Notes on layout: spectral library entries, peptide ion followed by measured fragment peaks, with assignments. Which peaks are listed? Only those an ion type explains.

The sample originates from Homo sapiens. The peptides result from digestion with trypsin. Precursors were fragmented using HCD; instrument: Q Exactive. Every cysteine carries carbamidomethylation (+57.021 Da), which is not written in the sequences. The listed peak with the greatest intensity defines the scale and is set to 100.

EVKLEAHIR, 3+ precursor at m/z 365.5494
    175.12(45) <y1>
    201.12(64) <a2>
    213.14(67) <y3^2>
    248.65(27) <y4^2>
    288.20(67) <y2>
    304.17(21) <y5-H2O^2>
    357.21(51) <b3>
    359.55(100) <prec-H2O^3>
    369.72(24) <y6^2>
    425.26(54) <y3>
    433.76(24) <y7^2>
    442.26(29) <internal KLEA>
    452.28(17) <b4-H2O>
    496.30(35) <y4>
    581.33(27) <b5-H2O>
    625.34(44) <y5>
    738.43(42) <y6>
How sure: almost certain

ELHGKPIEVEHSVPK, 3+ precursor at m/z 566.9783
    129.10(38) <y1-H2O>
    130.09(10) <y1-NH3>
    147.11(24) <y1>
    183.15(58) <internal PI-CO>
    195.09(7) <internal HG>
    207.09(6) <internal HS-H2O>
    211.14(24) <internal PI>
    215.14(20) <a2>
    225.10(9) <internal HS>
    226.15(21) <y2-H2O>
    243.13(6) <b2>
    244.17(100) <y2>
    306.15(6) <internal HSV-H2O>
    323.18(9) <internal HGK>
    324.17(21) <internal HSV>
    340.19(17) <internal PIE>
    343.23(7) <y3>
    362.18(10) <b3-H2O>
    380.19(9) <b3>
    439.26(12) <internal PIEV>
    550.30(6) <y5-NH3>
    558.29(9) <b10-NH3^2>
    669.85(10) <b12-H2O^2>
    696.37(14) <y6>
    728.90(5) <y13^2>
    729.40(7) <y13^2 M+1>
    795.44(14) <y7>
    906.48(6) <y8-H2O>
    924.48(36) <y8>
    1037.56(6) <y9>
How sure: almost certain